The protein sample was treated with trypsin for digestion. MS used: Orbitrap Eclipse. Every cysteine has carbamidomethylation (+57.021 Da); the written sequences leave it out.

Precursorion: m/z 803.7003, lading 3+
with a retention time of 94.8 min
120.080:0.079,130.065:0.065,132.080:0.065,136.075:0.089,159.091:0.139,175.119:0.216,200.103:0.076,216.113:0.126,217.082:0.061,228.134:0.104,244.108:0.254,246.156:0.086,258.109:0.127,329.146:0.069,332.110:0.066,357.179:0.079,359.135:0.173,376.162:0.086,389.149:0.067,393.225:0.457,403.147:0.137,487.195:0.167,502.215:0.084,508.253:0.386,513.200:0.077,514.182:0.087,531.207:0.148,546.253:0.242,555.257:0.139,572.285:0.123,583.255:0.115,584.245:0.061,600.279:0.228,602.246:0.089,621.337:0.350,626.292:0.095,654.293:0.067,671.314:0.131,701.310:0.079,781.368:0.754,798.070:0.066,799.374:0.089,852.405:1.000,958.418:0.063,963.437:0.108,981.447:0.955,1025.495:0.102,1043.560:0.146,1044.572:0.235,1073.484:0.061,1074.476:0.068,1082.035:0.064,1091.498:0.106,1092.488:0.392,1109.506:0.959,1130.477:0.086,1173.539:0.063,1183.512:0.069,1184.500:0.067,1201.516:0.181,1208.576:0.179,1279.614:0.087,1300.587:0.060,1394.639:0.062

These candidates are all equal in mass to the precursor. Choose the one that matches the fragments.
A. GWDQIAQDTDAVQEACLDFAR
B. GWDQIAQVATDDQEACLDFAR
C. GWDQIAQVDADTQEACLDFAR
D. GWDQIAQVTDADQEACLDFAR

A. b and y ions matched to peaks: 22 for A, 17 for B, 17 for C and 17 for D.

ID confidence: very high
Explained peaks:
mz,ion
120.080,F immonium
159.091,W immonium
175.119,y1
200.103,internal AQ
216.113,a2
217.082,internal DT
228.134,internal VQ
244.108,b2
246.156,y2
258.109,internal QE
329.146,internal QEA
332.110,internal DTD
357.179,internal DQI
359.135,b3
389.149,internal CLD
393.225,y3
403.147,internal DTDA
487.195,b4
508.253,y4
546.253,y9-18^2
555.257,y9^2
572.285,a5
583.255,b5-17
600.279,b5
621.337,y5
654.293,b6-17
671.314,b6
781.368,y6
799.374,b7
852.405,y7
963.437,y8-18
981.447,y8
1091.498,y9-18
1092.488,y9-17
1109.506,y9
1130.477,b10
1183.512,b11-18
1201.516,b11
1208.576,y10
1279.614,y11
1300.587,b12
1394.639,y12